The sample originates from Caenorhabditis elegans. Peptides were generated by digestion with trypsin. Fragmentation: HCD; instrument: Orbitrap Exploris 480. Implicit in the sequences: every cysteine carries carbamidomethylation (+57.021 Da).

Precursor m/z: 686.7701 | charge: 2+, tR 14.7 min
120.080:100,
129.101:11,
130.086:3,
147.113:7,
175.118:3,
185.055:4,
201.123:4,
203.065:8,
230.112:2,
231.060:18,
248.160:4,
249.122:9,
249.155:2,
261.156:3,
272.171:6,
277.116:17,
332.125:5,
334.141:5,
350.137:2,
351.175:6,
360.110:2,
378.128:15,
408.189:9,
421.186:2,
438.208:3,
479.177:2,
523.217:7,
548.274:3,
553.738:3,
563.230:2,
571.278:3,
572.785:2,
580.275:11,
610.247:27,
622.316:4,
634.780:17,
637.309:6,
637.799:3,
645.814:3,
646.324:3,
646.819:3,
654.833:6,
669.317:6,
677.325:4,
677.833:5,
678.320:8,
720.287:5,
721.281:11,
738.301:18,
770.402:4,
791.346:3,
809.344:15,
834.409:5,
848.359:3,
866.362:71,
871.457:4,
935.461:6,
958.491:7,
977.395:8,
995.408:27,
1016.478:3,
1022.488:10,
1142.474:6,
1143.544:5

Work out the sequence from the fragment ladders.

Precursor: m/z 686.7701; charge: 2+; neutral mass: 1371.526 Da.

Reading the y ions from the C-terminus, with water plus a proton (19.018) as the start:
y1 147.113: +128.095 = K
y2 248.160: +101.047 = T
y3 408.189: +160.029 = C(+57.02)
y4 523.217: +115.028 = D
y5 610.247: +87.030 = S
y6 738.301: +128.054 = Q
y7 809.344: +71.043 = A
y8 866.362: +57.018 = G
y9 995.408: +129.046 = E
y10 1142.474: +147.066 = F
What is left from the last y ion to MH+: 230.06 = perhaps D + D

b series | from N-terminus | start H+ (1.007):
b2 231.060: +230.053 = perhaps D + D
b3 378.128: +147.068 = F

What the steps support is [230.053 Da]FEGAQSDCTK; they leave the rest open.

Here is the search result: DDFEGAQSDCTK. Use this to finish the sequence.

- DD: calculated 230.054, observed 230.053
Calculated mass 1371.525 Da; observed 1371.526 Da.

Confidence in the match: 99%
What each peak is: immonium F = 120.080, y1-H2O = 129.101, y1-NH3 = 130.086, y1 = 147.113, a2 = 203.065, b2 = 231.060, y2 = 248.160, FE-CO internal = 249.122, FE internal = 277.116, FEG internal = 334.141, a3 = 350.137, b3 = 378.128, y3 = 408.189, y4 = 523.217, y10-NH3++ = 563.230, y5 = 610.247, y6-NH3 = 721.281, y6 = 738.301, y7 = 809.344, y8-H2O = 848.359, y8 = 866.362, y9-H2O = 977.395, y9 = 995.408, y10 = 1142.474